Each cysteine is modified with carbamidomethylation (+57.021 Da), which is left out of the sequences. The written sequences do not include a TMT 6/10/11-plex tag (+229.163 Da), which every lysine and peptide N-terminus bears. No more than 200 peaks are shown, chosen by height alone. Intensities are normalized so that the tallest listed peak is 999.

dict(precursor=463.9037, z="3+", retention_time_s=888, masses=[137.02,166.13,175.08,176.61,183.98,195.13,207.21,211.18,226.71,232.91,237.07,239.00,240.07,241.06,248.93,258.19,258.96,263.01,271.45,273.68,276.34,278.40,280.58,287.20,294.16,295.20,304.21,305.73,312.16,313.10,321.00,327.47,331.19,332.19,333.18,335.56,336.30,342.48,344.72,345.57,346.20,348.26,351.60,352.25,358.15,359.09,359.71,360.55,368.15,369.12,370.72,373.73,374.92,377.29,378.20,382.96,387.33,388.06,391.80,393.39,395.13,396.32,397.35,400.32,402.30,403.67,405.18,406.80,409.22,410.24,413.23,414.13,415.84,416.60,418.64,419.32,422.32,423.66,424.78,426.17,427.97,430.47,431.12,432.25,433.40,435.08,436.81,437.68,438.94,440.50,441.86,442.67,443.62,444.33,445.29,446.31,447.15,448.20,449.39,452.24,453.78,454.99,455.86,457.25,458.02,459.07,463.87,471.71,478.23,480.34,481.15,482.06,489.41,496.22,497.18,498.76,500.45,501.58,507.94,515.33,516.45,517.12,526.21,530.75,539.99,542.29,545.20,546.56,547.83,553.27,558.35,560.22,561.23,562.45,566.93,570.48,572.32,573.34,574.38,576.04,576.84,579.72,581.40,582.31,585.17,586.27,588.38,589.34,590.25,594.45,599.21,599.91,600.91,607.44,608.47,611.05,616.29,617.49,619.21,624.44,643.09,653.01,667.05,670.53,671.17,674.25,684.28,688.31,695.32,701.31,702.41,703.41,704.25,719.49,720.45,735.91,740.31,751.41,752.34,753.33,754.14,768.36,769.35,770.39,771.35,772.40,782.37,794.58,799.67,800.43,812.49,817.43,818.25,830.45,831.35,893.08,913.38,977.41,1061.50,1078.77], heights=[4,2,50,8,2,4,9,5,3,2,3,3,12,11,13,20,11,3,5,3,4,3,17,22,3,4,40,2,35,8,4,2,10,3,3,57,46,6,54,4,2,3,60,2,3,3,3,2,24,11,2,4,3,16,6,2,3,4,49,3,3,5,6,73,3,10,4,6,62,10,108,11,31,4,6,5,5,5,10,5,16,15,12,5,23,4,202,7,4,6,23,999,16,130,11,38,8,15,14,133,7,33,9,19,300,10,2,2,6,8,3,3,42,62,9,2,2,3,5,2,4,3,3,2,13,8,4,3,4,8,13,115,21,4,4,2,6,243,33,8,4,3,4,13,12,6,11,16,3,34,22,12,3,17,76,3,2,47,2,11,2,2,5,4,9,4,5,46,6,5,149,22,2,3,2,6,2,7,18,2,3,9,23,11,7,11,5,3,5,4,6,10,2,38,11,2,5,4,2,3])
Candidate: TIEEQM[+15.9949]THR, 0.99
Molecular formula: C54[13C]4H97N16[15N]O20S
Precursor mass error: -2.0 ppm
Bonds covered: 7 of 8
From protein: Isoform 3 of Dystonin (DST, Q03001-3)
Location: 1727-1735
Stretches of unproven order: T1-I2
Labelled peaks:
- 175.08: y(1)
- 312.16: y(2)
- 344.72: y(5)++
- 351.60: b(4)++
- 400.32: y(6)-H2O++
- 409.22: y(6)++
- 413.23: y(3)
- 414.13: y(3) isotope
- 415.84: b(5)++
- 444.33: b(2)
- 445.29: b(2) isotope
- 458.02: p-H2O+++
- 489.41: b(6)++
- 560.22: y(4)
- 561.23: y(4) isotope
- 573.34: b(3)
- 574.38: b(3) isotope
- 608.47: b(8)++
- 688.31: y(5)
- 702.41: b(4)
- 703.41: b(4) isotope
- 830.45: b(5)
- 831.35: b(5) isotope

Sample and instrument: Source species: Homo sapiens. Experimental condition: fraction: 5. Digestion was done with trypsin. Fragment spectra were generated by CID and measured on Orbitrap Fusion Lumos. Fragment tolerance: 0.5 m/z.